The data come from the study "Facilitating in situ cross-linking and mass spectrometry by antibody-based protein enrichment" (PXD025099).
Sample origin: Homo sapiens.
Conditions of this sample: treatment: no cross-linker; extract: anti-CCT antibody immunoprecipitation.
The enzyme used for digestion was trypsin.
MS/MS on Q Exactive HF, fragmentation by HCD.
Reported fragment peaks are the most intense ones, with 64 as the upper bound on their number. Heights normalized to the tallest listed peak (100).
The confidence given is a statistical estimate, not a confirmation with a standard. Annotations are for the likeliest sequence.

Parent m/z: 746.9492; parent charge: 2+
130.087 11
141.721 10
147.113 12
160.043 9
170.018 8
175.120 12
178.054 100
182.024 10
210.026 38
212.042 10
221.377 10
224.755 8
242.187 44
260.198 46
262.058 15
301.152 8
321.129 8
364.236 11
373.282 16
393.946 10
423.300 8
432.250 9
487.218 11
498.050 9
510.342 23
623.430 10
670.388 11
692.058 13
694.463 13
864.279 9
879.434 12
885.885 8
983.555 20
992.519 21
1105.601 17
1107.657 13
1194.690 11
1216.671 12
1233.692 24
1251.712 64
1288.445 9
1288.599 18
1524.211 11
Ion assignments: y1 147.113, y2 260.198, y3 373.282, y4 510.342, y5 623.430, y6 694.463, y10 1107.657, y11 1194.690, y12 1251.712, b2 242.187, b7 670.388, b10 983.555, b12 1233.692, y1-17 130.087, b12-17 1216.671, int(IHI) 364.236
Suggested sequence: LKGSGNLEAIHIIK
Reliability: very high
Calculated monoisotopic mass: 1491.8773 Da
Backbone bonds with an ion: 10 of 13
Protein: T-complex protein 1 subunit beta (CCT2, P78371)
Residues: 190-203